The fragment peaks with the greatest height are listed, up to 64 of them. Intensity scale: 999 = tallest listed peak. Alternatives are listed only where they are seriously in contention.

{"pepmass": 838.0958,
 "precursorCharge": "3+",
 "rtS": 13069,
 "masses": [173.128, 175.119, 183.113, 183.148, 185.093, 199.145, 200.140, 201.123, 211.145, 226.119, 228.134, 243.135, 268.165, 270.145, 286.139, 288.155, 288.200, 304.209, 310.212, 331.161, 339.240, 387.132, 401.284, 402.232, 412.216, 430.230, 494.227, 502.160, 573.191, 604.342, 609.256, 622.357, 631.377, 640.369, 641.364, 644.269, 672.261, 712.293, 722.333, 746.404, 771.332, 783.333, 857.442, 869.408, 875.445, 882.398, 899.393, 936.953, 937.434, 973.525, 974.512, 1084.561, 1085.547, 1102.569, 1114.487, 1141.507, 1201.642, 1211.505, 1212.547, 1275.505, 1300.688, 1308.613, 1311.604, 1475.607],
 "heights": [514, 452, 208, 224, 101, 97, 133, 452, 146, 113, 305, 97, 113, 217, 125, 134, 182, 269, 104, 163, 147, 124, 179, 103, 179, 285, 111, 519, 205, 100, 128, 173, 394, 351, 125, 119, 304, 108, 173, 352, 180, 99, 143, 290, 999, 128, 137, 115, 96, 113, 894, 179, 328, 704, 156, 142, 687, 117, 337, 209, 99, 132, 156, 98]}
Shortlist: {"VTTGAPIPC[Carboxymethyl]GADAVVQVEDTELIR": "secure"}
Modifications: carboxymethylation on C9 | Elemental formula: C107H178N28O39S | Share of listed intensity explained: 72% | Cleavages seen: 14 of 23 | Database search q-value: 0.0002
Identified fragments: [(173.128, "a2+"), (175.119, "y1+"), (183.113, "b2-H2O+"), (183.148, "int(PI-CO)"), (199.145, "int(VV)"), (200.140, "int(VQ-CO)"), (201.123, "b2+"), (211.145, "int(PI)"), (226.119, "int(GAP)"), (228.134, "int(VQ)"), (243.135, "int(EL)"), (286.139, "int(DAV)"), (288.200, "y2+"), (331.161, "int(TTGA)"), (387.132, "int(PC[Carboxymethyl]GA)"), (401.284, "y3+"), (402.232, "a5+"), (412.216, "b5-H2O+"), (430.230, "b5+"), (502.160, "int(PC[Carboxymethyl]GAD)"), (622.357, "b7-H2O+"), (631.377, "y5+"), (640.369, "b7+"), (746.404, "y6+"), (857.442, "y7-H2O+"), (875.445, "y7+"), (936.953, "y17++"), (937.434, "b10-H2O+"), (974.512, "y8+"), (1084.561, "y9-H2O+"), (1085.547, "y9-NH3+"), (1102.569, "y9+"), (1141.507, "b12+"), (1201.642, "y10+"), (1212.547, "b13+"), (1311.604, "b14+")]

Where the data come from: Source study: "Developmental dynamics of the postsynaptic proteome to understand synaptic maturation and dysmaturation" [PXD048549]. Species listed for the study: Callithrix jacchus and Mus musculus. Sample details: health: normal; time: adult; extract: postsynaptic density fraction. Digestion enzyme: trypsin. MS2 spectra: HCD, acquired on Q Exactive HF-X.